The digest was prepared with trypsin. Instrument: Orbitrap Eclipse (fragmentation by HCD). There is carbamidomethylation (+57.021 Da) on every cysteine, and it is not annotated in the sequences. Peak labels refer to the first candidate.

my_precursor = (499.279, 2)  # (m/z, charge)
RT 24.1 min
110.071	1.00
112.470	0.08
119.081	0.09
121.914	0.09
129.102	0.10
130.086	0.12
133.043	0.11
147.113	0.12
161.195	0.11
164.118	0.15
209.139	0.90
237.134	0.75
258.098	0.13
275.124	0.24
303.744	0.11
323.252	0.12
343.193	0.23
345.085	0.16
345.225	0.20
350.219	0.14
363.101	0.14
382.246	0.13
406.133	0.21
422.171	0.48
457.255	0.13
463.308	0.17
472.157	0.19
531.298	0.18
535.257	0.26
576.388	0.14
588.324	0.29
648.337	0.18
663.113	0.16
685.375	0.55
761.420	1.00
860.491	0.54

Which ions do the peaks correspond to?
110.07 H immonium, 129.10 y1-H2O, 130.09 y1-NH3, 133.04 C(cam) immonium, 147.11 y1, 209.14 a2, 237.13 b2, 350.22 b3, 422.17 y3, 463.31 b4, 535.26 y4, 576.39 b5, 648.34 y5, 761.42 y6, 860.49 y7

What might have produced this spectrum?
HVILICDK
Estimated probability: 99%
Alternatives: n/a

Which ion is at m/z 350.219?
The annotation at m/z 350.219 is b3, which stands for the first 3 residues (HVI), charge 1+.

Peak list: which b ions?
b2, b3, b4 and b5.

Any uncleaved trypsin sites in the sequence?
No.

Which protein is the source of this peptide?
Coatomer subunit alpha (A0A0K2SYB1), residues 476 to 483; the same sequence is also encoded elsewhere (other genes: 1).